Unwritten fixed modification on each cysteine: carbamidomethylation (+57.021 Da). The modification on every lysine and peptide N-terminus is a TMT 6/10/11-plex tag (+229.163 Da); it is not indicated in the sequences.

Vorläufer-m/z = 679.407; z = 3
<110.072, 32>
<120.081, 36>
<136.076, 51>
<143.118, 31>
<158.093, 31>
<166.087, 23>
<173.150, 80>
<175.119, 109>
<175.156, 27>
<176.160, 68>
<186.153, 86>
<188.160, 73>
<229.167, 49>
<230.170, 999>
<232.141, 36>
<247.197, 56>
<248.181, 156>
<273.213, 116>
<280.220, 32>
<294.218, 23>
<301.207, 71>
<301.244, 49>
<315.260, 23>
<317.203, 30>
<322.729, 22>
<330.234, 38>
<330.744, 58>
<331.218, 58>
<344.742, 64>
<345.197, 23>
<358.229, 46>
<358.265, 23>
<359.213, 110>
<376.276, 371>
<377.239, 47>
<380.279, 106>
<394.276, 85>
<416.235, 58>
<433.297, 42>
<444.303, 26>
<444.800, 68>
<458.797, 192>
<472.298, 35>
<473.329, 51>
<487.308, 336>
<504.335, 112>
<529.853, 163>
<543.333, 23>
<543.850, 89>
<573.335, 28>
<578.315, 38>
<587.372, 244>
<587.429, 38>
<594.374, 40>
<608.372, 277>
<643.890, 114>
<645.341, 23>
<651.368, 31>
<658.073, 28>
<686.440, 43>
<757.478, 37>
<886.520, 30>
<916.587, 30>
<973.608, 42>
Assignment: KTVEGIEAVM[Oxidation]QK (prob. 99%)
Elemental formula: C81[13C]12H161N18[15N]3O26S
Theoretical neutral mass: 2035.1956 Da
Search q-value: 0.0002
Organism: Emiliania huxleyi
Measured neutral mass: 2035.199 Da
Labelled peaks: 230.17 is cleaved tag; 294.22 is b1++; 344.74 is b2++; 358.27 is y1-H2O+; 376.28 is y1+; 394.28 is b3++; 458.80 is b4++; 487.31 is b5++; 504.34 is y2+; 543.85 is b6++; 587.37 is y3-CH4SO+; 587.43 is b1+; 608.37 is b7++; 643.89 is b8++; 651.37 is y3+; 658.07 is precursor-CH4SO+++; 686.44 is y4-CH4SO+; 757.48 is y5-CH4SO+; 886.52 is y6-CH4SO+; 916.59 is b4+; 973.61 is b5+

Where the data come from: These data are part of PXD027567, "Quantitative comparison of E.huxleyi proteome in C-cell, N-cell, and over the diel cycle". Derived from Emiliania huxleyi. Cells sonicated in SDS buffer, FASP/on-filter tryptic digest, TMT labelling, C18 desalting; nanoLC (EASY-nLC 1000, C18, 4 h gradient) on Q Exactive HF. Proteolysis: trypsin. Spectra from Q Exactive HF, fragmentation method HCD.